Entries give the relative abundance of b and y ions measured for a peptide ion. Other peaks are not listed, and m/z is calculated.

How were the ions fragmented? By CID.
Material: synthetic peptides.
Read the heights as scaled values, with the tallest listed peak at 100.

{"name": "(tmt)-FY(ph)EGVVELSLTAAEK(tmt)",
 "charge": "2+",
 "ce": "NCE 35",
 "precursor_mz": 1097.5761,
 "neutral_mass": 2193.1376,
 "mz": [1061.640, 376.276, 1004.469, 905.401, 1133.512, 909.460, 948.556, 1190.683, 576.355, 749.311, 377.239, 748.440, 1445.841, 1446.712, 861.524, 1246.596, 1289.751, 505.318, 647.393, 1817.914, 1818.876, 806.332, 723.424, 1333.628, 620.268, 787.946, 1689.834, 1618.797, 1388.820, 645.379, 1574.884, 474.782, 531.324, 1547.760, 694.914, 595.845],
 "relInt": [100, 85, 53, 37, 35, 34, 34, 26, 23, 23, 22, 20, 17, 17, 16, 16, 16, 15, 13, 12, 12, 11, 10, 10, 9, 9, 8, 7, 5, 4, 4, 3, 3, 3, 2, 1],
 "ion": ["y8", "y1", "b6", "b5", "b7", "y14++", "y7", "y9", "y3", "b3", "b1", "y5", "y12", "b10", "y6", "b8", "y10", "y2", "y4", "y14", "b14", "b4", "y12++", "b9", "b2", "y13++", "b13", "b12", "y11", "y10++", "y13", "y7++", "y8++", "b11", "y11++", "y9++"]}

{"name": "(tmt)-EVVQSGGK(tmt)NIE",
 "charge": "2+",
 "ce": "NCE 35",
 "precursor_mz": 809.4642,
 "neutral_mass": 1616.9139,
 "mz": [735.938, 679.396, 1160.647, 458.281, 933.520, 557.350, 685.408, 359.213, 1061.579, 622.374, 846.488, 1259.716, 772.440, 789.467, 829.462, 886.483, 732.445, 1243.741],
 "relInt": [100, 66, 43, 42, 41, 36, 35, 34, 31, 27, 26, 22, 17, 7, 7, 6, 4, 3],
 "ion": ["b10++", "b9++", "y9", "b2", "y7", "b3", "b4", "b1", "y8", "b8++", "y6", "y10", "b5", "y5", "b6", "b7", "y4", "b8"]}

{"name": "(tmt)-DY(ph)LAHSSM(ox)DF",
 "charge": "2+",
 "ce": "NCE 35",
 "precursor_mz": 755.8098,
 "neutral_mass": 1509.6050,
 "mz": [673.270, 909.407, 772.348, 701.311, 739.272, 455.207, 498.723, 602.213, 615.757, 428.149, 542.239, 583.715, 405.658, 515.181, 588.227, 810.309, 996.439, 345.197, 1166.422, 462.200, 923.393, 1083.471],
 "relInt": [100, 42, 23, 13, 13, 11, 10, 9, 9, 5, 5, 5, 4, 4, 4, 4, 4, 3, 2, 1, 1, 1],
 "ion": ["b9++", "b5", "b4", "b3", "y6", "b5++", "b6++", "y5", "b8++", "y3", "b7++", "y9++", "y7++", "y4", "b2", "y7", "b6", "b1", "y9", "y8++", "y8", "b7"]}

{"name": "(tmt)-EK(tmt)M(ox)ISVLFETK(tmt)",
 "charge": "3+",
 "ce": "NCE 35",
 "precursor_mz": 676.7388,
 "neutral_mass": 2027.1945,
 "mz": [606.366, 638.391, 753.434, 581.849, 477.323, 776.446, 866.518, 711.925, 532.315, 376.276, 826.970, 965.587, 1052.619, 583.355, 488.799, 432.257, 656.873, 835.502, 359.213, 358.739, 377.221, 433.763, 526.813, 976.590, 1162.691, 1165.703, 1275.775],
 "relInt": [100, 71, 62, 49, 33, 31, 28, 23, 17, 14, 10, 8, 8, 7, 6, 5, 5, 5, 4, 3, 3, 1, 1, 1, 1, 1, 1],
 "ion": ["y3", "b7++", "y4", "b6++", "y2", "b9++", "y5", "b8++", "b5++", "y1", "b10++", "y6", "y7", "y8++", "b4++", "b3++", "y9++", "y10++", "b1", "b2++", "y4++", "y5++", "y7++", "b4", "b6", "y8", "b7"]}

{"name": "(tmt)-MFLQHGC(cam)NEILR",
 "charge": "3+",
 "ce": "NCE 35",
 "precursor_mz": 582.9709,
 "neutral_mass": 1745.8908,
 "mz": [749.422, 861.425, 499.745, 530.330, 443.744, 786.897, 472.255, 621.363, 673.813, 730.355, 508.279, 804.403, 552.270, 998.484, 644.373, 401.287, 563.775, 609.292, 620.317, 693.851, 175.119, 361.211, 402.705, 431.216, 288.203, 886.481, 322.690],
 "relInt": [100, 98, 64, 46, 37, 37, 36, 32, 29, 26, 21, 21, 19, 18, 14, 13, 9, 9, 6, 6, 5, 4, 4, 4, 3, 3, 2],
 "ion": ["b4", "y7", "y8++", "y4", "b5++", "b11++", "b6++", "b3", "b9++", "b10++", "b2", "y6", "b7++", "y8", "y5", "y3", "y9++", "b8++", "y10++", "y11++", "y1", "b1", "y6++", "y7++", "y2", "b5", "y5++"]}

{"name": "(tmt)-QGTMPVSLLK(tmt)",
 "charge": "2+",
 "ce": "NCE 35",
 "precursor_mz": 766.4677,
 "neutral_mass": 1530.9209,
 "mz": [744.391, 885.597, 647.338, 376.276, 516.298, 689.476, 1174.707, 489.360, 1016.638, 1156.660, 358.229, 843.460, 1043.576, 602.444, 930.492, 415.250, 1117.685, 788.544],
 "relInt": [100, 27, 15, 9, 9, 9, 8, 6, 6, 6, 5, 5, 4, 3, 3, 2, 2, 1],
 "ion": ["b5", "y6", "b4", "y1", "b3", "y4", "y9", "y2", "y7", "b9", "b1", "b6", "b8", "y3", "b7", "b2", "y8", "y5"]}

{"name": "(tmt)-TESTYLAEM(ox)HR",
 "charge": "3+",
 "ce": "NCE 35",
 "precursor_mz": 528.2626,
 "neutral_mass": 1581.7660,
 "mz": [659.293, 811.404, 588.256, 648.340, 330.150, 386.692, 459.213, 772.377, 312.178, 460.260, 704.834, 924.488, 518.748, 175.119, 230.110, 468.224, 547.292, 294.632, 331.218, 995.525],
 "relInt": [100, 98, 51, 49, 35, 35, 26, 26, 19, 19, 19, 19, 14, 9, 9, 9, 7, 5, 5, 5],
 "ion": ["y5", "b5", "y4", "b4", "y5++", "y6++", "y3", "y6", "y2", "b2", "b10++", "b6", "y8++", "y1", "y3++", "y7++", "b3", "y4++", "b1", "b7"]}

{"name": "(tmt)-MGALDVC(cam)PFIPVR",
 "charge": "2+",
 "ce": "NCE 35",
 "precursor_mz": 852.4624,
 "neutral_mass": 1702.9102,
 "mz": [717.380, 987.544, 976.479, 1333.685, 1343.714, 1102.571, 728.445, 489.269, 816.449, 888.476, 602.353, 1215.655, 1220.600, 371.240, 361.211, 418.232, 1529.806, 1286.693, 484.324, 631.393],
 "relInt": [100, 95, 25, 25, 25, 23, 20, 19, 18, 17, 14, 14, 14, 13, 10, 9, 7, 5, 3, 1],
 "ion": ["b5", "y8", "b7", "b10", "y12", "y9", "y6", "b3", "b6", "y7", "b4", "y10", "b9", "y3", "b1", "b2", "b12", "y11", "y4", "y5"]}

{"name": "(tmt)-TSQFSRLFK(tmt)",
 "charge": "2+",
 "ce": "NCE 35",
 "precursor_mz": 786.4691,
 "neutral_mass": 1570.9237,
 "mz": [376.276, 598.835, 636.428, 936.510, 1196.662, 1241.720, 331.218, 523.344, 546.308, 577.848, 621.364, 693.377, 780.409],
 "relInt": [100, 25, 25, 17, 17, 17, 8, 8, 8, 8, 8, 8, 8],
 "ion": ["y1", "b8++", "y3", "b6", "b8", "y8", "b1", "y2", "b3", "y7++", "y8++", "b4", "b5"]}

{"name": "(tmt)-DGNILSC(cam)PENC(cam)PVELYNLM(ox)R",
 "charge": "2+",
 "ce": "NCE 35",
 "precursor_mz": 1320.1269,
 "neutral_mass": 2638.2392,
 "mz": [1586.714, 742.430, 989.492, 629.346, 1650.761, 829.462, 1086.545, 516.262, 1215.588, 1489.661, 1814.825, 1897.824, 1150.593, 1329.631, 1424.666, 1685.782, 1810.792, 825.429, 1927.909, 954.471, 712.345, 549.281, 1553.709, 402.219, 1053.540, 435.238, 1148.032],
 "relInt": [100, 83, 82, 59, 58, 57, 57, 46, 40, 40, 31, 29, 27, 25, 19, 19, 17, 16, 15, 14, 7, 4, 3, 2, 2, 1, 1],
 "ion": ["b12", "b5", "b7", "b4", "y13", "b6", "b8", "b3", "b9", "b11", "b14", "y15", "y9", "b10", "y11", "b13", "y14", "y6", "b15", "y7", "y5", "y4", "y12", "b2", "y8", "y3", "y19++"]}

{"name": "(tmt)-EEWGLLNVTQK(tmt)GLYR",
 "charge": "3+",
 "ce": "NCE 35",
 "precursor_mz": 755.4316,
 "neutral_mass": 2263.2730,
 "mz": [1045.588, 889.020, 844.440, 953.541, 488.255, 795.980, 731.356, 957.524, 1071.567, 964.056, 879.004, 1094.652, 654.385, 674.335, 710.927, 359.213, 508.288, 865.546, 597.364, 1170.636, 1307.763, 497.306, 547.830, 767.469, 993.604, 338.182, 433.276, 907.514, 1193.720, 1271.683, 1420.847],
 "relInt": [100, 88, 49, 49, 39, 39, 27, 24, 24, 20, 17, 17, 15, 15, 15, 12, 12, 12, 10, 10, 10, 7, 7, 7, 7, 5, 5, 5, 5, 2, 2],
 "ion": ["b14++", "y13++", "b5", "y14++", "b2", "y12++", "b4", "b6", "b7", "b13++", "b11++", "y7", "y9++", "b3", "y10++", "b1", "y4", "y5", "y8++", "b8", "y9", "y6++", "y7++", "y11++", "y6", "y2", "y5++", "b12++", "y8", "b9", "y10"]}

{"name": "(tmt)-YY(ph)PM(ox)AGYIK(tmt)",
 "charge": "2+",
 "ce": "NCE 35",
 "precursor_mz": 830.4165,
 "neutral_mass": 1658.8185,
 "mz": [636.263, 1024.570, 376.276, 1284.557, 780.482, 709.445, 489.360, 393.234, 1171.473, 652.423, 951.388, 1267.599, 1008.410, 880.351, 634.303, 733.316, 512.789, 927.517],
 "relInt": [100, 78, 77, 55, 48, 40, 35, 30, 25, 23, 16, 16, 14, 8, 4, 3, 2, 2],
 "ion": ["b2", "y7", "y1", "b8", "y5", "y4", "y2", "b1", "b7", "y3", "b5", "y8", "b6", "b4", "y8++", "b3", "y7++", "y6"]}

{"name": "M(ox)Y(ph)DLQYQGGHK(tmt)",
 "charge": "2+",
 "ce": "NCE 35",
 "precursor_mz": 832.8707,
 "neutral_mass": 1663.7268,
 "mz": [627.378, 918.500, 755.436, 580.325, 376.276, 747.242, 637.838, 506.099, 619.183, 1046.558, 1159.642, 513.335, 570.356, 910.305, 1289.466, 1038.364, 391.072, 759.353, 459.753, 1152.407, 523.783, 1095.385, 1274.669, 645.236],
 "relInt": [100, 99, 55, 42, 41, 34, 30, 28, 28, 28, 26, 22, 22, 22, 18, 14, 12, 11, 10, 7, 5, 5, 4, 2],
 "ion": ["y4", "y6", "y5", "y8++", "y1", "b5", "y9++", "b3", "b4", "y7", "y8", "y2", "y3", "b6", "b10", "b7", "b2", "y10++", "y6++", "b9", "y7++", "b8", "y9", "b10++"]}